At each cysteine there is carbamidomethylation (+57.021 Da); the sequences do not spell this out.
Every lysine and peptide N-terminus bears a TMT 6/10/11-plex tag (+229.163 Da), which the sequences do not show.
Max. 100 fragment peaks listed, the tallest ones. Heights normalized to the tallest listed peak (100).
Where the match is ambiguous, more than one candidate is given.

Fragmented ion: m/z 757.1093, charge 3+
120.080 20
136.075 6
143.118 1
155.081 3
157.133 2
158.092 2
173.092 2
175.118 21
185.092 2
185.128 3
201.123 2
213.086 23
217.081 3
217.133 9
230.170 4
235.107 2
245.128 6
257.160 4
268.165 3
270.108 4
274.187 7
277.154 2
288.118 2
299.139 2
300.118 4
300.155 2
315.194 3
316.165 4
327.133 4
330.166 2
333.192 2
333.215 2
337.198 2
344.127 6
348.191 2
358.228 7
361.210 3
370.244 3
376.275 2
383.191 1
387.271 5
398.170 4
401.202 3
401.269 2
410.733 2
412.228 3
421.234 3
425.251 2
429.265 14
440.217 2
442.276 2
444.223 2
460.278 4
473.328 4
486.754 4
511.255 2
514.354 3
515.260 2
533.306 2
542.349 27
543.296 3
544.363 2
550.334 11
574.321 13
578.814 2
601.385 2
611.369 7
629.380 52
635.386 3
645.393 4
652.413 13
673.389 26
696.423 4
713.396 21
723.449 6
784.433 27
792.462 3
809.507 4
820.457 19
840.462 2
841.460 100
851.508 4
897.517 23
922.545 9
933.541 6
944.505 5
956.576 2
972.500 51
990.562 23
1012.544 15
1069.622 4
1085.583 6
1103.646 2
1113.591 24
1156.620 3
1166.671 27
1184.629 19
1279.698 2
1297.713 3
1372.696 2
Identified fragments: imm(F) (120.080), y1-NH3 (158.092), y1 (175.118), tag ion (230.170), internal GIP (268.165), internal PFA (316.165), a1 (333.215), b1 (361.210), y4-NH3 (425.251), y4 (442.276), internal PFAQ (444.223), b2 (460.278), internal PFAQA (515.260), b3 (574.321), y6-NH3 (635.386), a4 (645.393), y6 (652.413), b4 (673.389), y7 (723.449), a5 (792.462), b5 (820.457), y8 (851.508), y9 (922.545), b6 (933.541), b7 (990.562), y10 (1069.622), b8 (1103.646), y11 (1166.671)
Matches:
1) MVNVFLGIPFAQAPLGPLR - 0.99
Mods: only the fixed ones
Theoretical neutral mass: 2268.3020 Da
Precursor error: +1.8 ppm
Matched intensity: 28%
Bond coverage: 15 of 18
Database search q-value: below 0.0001
From protein: Carboxylesterase 3A (Ces3a, Q63880)
Residues: 59-77
Taxon: Mus musculus
Another precursor seems to contribute: QALSPDMLATDLAYYLVR (3+, m/z 757.07): y2 (274.187), y3 (387.271), b2 (429.265), b3 (542.349), y4 (550.334), b4 (629.380), y5 (713.396), y6 (784.433), b6 (841.460), y7 (897.517), b7 (972.500), y8 (1012.544), b8 (1085.583), y9 (1113.591), b9 (1156.620), y10 (1184.629), y11 (1297.713), b11 (1372.696)

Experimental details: Sample from Mus musculus. Sample conditions: strain: C57BL/6N; sex: male and female mixed in TMT set. The enzyme used for digestion was trypsin. Note that the data were acquired on Orbitrap Exploris 240 with HCD fragmentation.